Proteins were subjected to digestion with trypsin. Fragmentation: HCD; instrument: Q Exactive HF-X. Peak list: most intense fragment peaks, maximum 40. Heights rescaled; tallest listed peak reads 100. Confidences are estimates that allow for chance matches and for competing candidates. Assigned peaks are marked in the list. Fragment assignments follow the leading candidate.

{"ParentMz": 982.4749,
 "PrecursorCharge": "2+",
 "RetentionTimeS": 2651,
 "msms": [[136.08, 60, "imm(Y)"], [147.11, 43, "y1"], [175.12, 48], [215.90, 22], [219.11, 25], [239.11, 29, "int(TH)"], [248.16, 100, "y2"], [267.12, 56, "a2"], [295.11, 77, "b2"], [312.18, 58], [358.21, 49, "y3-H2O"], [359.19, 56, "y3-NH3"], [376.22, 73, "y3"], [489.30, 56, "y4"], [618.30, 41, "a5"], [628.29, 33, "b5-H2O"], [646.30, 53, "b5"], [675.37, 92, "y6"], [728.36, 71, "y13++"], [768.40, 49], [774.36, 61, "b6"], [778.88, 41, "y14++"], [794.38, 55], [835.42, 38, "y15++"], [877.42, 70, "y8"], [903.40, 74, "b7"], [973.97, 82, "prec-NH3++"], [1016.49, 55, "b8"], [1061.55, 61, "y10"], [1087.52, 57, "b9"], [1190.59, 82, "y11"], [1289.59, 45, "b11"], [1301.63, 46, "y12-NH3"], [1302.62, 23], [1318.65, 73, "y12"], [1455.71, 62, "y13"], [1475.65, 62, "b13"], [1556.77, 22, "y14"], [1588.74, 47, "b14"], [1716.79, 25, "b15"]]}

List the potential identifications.
YMLTHQELASDGEIQTK (secure, 99%)